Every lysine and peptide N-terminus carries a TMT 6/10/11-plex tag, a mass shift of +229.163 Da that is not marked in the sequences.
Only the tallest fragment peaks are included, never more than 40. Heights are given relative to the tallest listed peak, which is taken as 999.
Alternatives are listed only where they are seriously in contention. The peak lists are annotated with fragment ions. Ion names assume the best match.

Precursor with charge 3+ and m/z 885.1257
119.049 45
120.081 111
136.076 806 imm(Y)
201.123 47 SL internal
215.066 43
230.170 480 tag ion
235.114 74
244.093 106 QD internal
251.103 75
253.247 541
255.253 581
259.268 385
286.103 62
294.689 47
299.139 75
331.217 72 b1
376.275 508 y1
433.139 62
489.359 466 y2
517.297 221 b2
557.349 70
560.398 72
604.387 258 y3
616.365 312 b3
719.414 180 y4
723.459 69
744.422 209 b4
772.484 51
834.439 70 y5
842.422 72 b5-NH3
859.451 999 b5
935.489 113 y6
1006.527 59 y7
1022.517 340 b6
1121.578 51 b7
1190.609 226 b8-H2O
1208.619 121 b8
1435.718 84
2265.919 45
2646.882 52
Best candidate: TWVQDYVSLYYATDN(+0.98)DIK
ID confidence: 99%
Mods: deamidation on N15
Monoisotopic mass: 2652.3365 Da
Matched intensity: 69%
Cleavages seen: 15 of 17
Measured neutral mass: 2652.355 Da

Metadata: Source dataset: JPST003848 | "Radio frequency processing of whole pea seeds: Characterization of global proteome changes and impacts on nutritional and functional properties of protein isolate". The specimen is from Lathyrus oleraceus subsp. oleraceus. Conditions of this sample: material: seed protein isolate. The proteins were cleaved with trypsin. Acquired on Q Exactive.